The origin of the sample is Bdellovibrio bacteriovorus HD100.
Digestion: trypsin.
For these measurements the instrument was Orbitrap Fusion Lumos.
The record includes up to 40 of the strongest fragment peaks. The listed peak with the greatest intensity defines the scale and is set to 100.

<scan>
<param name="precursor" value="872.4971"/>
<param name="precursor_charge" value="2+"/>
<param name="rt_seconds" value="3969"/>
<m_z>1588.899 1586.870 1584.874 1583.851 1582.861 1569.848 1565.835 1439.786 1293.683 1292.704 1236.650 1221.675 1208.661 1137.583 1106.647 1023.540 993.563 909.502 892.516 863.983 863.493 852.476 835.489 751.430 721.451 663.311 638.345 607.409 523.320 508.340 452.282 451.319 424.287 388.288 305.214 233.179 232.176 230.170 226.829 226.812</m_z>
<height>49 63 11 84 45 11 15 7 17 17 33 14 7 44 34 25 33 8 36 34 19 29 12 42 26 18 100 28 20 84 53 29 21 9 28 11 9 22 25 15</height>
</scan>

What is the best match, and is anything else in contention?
{"[TMTpro]-FADLTGNNVGK[TMTpro]": "very strong, 99%"}

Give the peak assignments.
638.345: b3 | 508.340: y2 | 452.282: b1 | 1137.583: b8 | 751.430: b4 | 892.516: y6 | 1106.647: y8 | 863.983: prec-NH3(2+) | 1236.650: b9 | 993.563: y7 | 852.476: b5 | 451.319: y1 | 607.409: y3 | 305.214: tag ion | 721.451: y4 | 1023.540: b7 | 424.287: a1 | 523.320: b2 | 863.493: prec-H2O(2+) | 1292.704: y10 | 1293.683: b10 | 1221.675: y9 | 835.489: y5 | 909.502: b6 | 1208.661: a9

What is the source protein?
Protein translocase subunit SecD (secD, Q6MKZ2), residues 315 to 325.

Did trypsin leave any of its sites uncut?
Zero.

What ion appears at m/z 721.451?
The signal at m/z 721.451 is annotated y4: the last 4 residues (NVGK), charge 1+.